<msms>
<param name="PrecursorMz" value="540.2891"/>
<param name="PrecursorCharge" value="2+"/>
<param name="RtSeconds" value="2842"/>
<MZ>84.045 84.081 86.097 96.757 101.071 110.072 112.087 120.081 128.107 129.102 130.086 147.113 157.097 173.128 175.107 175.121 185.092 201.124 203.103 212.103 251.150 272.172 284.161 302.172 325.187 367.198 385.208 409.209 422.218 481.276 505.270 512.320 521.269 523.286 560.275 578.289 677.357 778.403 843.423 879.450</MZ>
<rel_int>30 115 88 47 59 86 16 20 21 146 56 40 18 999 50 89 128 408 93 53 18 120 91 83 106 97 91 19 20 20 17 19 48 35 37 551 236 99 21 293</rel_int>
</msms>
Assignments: 175.12 = y1, 521.27 = y5, 578.29 = y6, 677.36 = y7, 778.40 = y8, 879.45 = y9, 201.12 = b2, 302.17 = b3, 560.28 = y6-H2O, 284.16 = b3-H2O, 385.21 = b4-H2O, 173.13 = a2, 129.10 = internal VG-CO, 157.10 = internal VG, 175.11 = internal TT-CO, 185.09 = internal TT-H2O, 203.10 = internal TT, 112.09 = imm(R-NH3)
Potential peptides:
1) TVTTVGTSSAR - confident
Calculated mass: 1078.5619 Da
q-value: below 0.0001
Order not fixed by the main ion series: T1-V2, T7-A10

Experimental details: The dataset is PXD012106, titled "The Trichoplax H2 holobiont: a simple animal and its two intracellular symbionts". Sample source (organism): Trichoplax sp. H2. Recorded for this sample: material: whole animals. Proteins were cut into peptides with trypsin. Instrument: Q Exactive; fragmentation: HCD.